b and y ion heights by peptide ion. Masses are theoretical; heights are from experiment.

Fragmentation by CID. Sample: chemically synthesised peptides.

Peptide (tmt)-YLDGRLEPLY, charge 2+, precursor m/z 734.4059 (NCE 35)
621.345,100 = b(3)
847.467,95 = y(7)
538.801,55 = b(7)^2+
643.869,19 = b(9)^2+
1076.594,15 = b(7)
417.737,14 = b(5)^2+
393.234,12 = b(1)
1075.578,12 = y(9)
587.327,9 = b(8)^2+
392.218,8 = y(3)
506.318,8 = b(2)
962.494,8 = y(8)
474.279,6 = b(6)^2+
295.165,2 = y(2)
678.366,2 = b(4)
834.467,2 = b(5)
538.293,1 = y(9)^2+
947.551,1 = b(6)

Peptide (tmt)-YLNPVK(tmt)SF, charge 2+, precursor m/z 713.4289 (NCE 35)
587.373,100 = b(6)^2+
620.361,67 = b(3)
806.497,56 = y(5)
393.234,47 = b(1)
506.318,34 = b(2)
920.540,27 = y(6)
610.376,19 = y(3)
1033.624,15 = y(7)
816.482,9 = b(5)
709.445,2 = y(4)
717.413,2 = b(4)
403.752,1 = y(5)^2+

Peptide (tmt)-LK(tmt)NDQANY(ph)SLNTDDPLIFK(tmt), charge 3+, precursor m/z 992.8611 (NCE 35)
1066.009,100 = b(14)^2+
960.471,85 = y(14)^2+
846.565,71 = y(5)
961.592,47 = y(6)
1057.641,25 = b(5)
929.582,24 = b(4)
465.295,23 = b(4)^2+
900.458,22 = b(11)^2+
523.344,20 = y(2)
1227.620,16 = b(17)^2+
1008.496,14 = b(13)^2+
1171.078,14 = b(16)^2+
743.379,12 = b(8)^2+
1291.710,11 = y(9)
376.276,10 = y(1)
636.428,10 = y(3)
843.437,9 = b(10)^2+
621.864,8 = b(7)^2+
950.982,8 = b(12)^2+
1076.619,8 = y(7)
1177.667,8 = y(8)
786.895,6 = b(9)^2+
529.324,4 = b(5)^2+
564.843,4 = b(6)^2+
700.512,4 = b(2)
749.512,4 = y(4)
814.555,4 = b(3)
1128.678,4 = b(6)
1301.154,4 = b(18)^2+
1491.826,4 = y(11)
924.953,3 = y(13)^2+
1114.536,3 = b(15)^2+
1404.794,3 = y(10)
343.254,2 = b(1)
407.781,2 = b(3)^2+
1317.664,2 = y(18)^2+
702.900,1 = y(10)^2+
746.416,1 = y(11)^2+
867.931,1 = y(12)^2+
1024.501,1 = y(15)^2+
1242.721,1 = b(7)
1485.750,1 = b(8)
1848.898,1 = y(13)

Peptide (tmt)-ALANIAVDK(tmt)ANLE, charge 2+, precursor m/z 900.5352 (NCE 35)
803.482,100 = y(5)
770.467,94 = b(11)^2+
997.588,93 = b(8)
599.371,71 = b(4)
712.456,70 = b(5)
1088.615,66 = y(8)
827.009,61 = b(12)^2+
713.445,44 = b(10)^2+
783.493,44 = b(6)
882.561,36 = b(7)
414.291,33 = b(2)
918.509,28 = y(6)
1017.578,28 = y(7)
677.927,27 = b(9)^2+
485.328,26 = b(3)
1201.699,26 = y(9)
1386.779,26 = y(11)
1315.742,24 = y(10)
301.207,20 = b(1)
1499.863,15 = y(12)
693.893,12 = y(11)^2+
658.375,7 = y(10)^2+
544.811,4 = y(8)^2+
601.353,4 = y(9)^2+
750.435,2 = y(12)^2+
1354.846,2 = b(9)
446.225,1 = y(4)
1425.883,1 = b(10)

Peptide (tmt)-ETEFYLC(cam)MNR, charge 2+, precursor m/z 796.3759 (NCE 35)
899.435,100 = b(5)
1003.449,81 = y(7)
1012.519,81 = b(6)
589.303,73 = b(3)
1233.539,73 = y(9)
736.371,66 = b(4)
359.213,51 = b(1)
856.380,42 = y(6)
1172.550,41 = b(7)
693.317,31 = y(5)
1132.491,27 = y(8)
1417.633,25 = b(9)
580.233,22 = y(4)
460.260,19 = b(2)
420.202,10 = y(3)
1303.590,10 = b(8)
617.273,5 = y(9)^2+
289.162,3 = y(2)
502.228,3 = y(7)^2+

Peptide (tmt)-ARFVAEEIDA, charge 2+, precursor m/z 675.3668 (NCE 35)
457.308,100 = b(2)
630.843,70 = b(9)^2+
516.787,26 = b(7)^2+
301.207,25 = b(1)
573.329,15 = b(8)^2+
452.266,6 = b(6)^2+
1032.568,5 = b(7)
647.288,2 = y(6)
774.482,2 = b(5)
903.525,2 = b(6)
1145.652,2 = b(8)

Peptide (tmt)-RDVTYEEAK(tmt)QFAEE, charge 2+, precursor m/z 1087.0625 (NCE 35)
1013.536,100 = b(13)^2+
839.962,47 = b(10)^2+
949.015,42 = b(12)^2+
1051.562,35 = y(7)
913.496,33 = b(11)^2+
1122.563,27 = b(7)
775.933,18 = b(9)^2+
600.367,15 = b(3)
993.520,15 = b(6)
501.298,12 = b(2)
980.525,12 = y(6)
1180.605,10 = y(8)
1309.647,10 = y(9)
1787.854,8 = y(13)
1193.600,7 = b(8)
1573.758,7 = y(11)
1672.827,7 = y(12)
386.271,5 = b(1)
701.414,5 = b(4)
736.859,5 = y(10)^2+
836.917,5 = y(12)^2+
864.478,5 = b(5)
1472.711,5 = y(10)
1550.858,5 = b(9)
787.383,3 = y(11)^2+
561.785,2 = b(7)^2+
597.304,2 = b(8)^2+
655.327,2 = y(9)^2+

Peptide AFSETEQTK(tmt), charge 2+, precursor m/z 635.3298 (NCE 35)
376.276,100 = y(1)
477.323,82 = y(2)
605.382,77 = y(3)
734.425,51 = y(4)
894.384,44 = b(8)
526.277,40 = y(7)^2+
835.472,39 = y(5)
793.336,32 = b(7)
665.278,19 = b(6)
536.235,17 = b(5)
1051.547,13 = y(7)
435.187,10 = b(4)
599.811,10 = y(8)^2+
964.515,8 = y(6)
418.240,7 = y(5)^2+
219.113,5 = b(2)
306.145,5 = b(3)
367.716,3 = y(4)^2+